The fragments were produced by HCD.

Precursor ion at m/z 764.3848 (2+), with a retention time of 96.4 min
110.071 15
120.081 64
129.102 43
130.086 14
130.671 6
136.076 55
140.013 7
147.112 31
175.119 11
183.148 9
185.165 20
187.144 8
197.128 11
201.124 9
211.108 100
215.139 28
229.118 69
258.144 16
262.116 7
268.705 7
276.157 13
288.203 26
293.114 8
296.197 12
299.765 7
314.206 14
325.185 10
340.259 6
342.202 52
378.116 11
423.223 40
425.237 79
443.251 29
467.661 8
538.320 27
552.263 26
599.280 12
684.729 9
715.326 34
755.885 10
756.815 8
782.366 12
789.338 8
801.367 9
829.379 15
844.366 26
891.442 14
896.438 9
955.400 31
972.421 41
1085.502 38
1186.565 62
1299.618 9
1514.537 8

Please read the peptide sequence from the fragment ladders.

Precursor m/z = 764.3848, charge = 2+, neutral mass = 1526.755 Da.

y series read C-terminus first; origin at water plus a proton (19.018):
y1 147.112: +128.094 = K
y2 276.157: +129.045 = E
y3 423.223: +147.066 = F
y4 552.263: +129.040 = E
y5 715.326: +163.063 = Y
y6 844.366: +129.040 = E
y7 972.421: +128.055 = Q
y8 1085.502: +113.081 = L/I
y9 1186.565: +101.063 = T
End of the y ladder to MH+: 341.20 = an unassigned stretch

b series | from N-terminus | start H+ (1.007):
b2 229.118: +228.111 = a gap (could be D + L/I, or E + V, or M + P, in either order)
b3 342.202: +113.084 = L/I
b4 443.251: +101.049 = T

Sequence with mass gaps: [228.111]LTLQEYEFEK. I and L are not distinguished.

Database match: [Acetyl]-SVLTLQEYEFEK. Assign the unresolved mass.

228.111 Da is [Acetyl]-SV, whose residues add up to 228.111.
The peptide's calculated mass is 1526.750 Da.

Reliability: almost certain, 99%
Explained peaks:
147.112,y1
276.157,y2
423.223,y3
552.263,y4
715.326,y5
844.366,y6
972.421,y7
1085.502,y8
1186.565,y9
229.118,b2
342.202,b3
443.251,b4
129.102,y1-H2O
130.086,y1-NH3
258.144,y2-H2O
955.400,y7-NH3
211.108,b2-H2O
425.237,b4-H2O
538.320,b5-H2O
201.124,a2
314.206,a3
187.144,internal LT-CO
197.128,internal LT-H2O
215.139,internal LT
293.114,internal EY
120.081,imm(F)
136.076,imm(Y)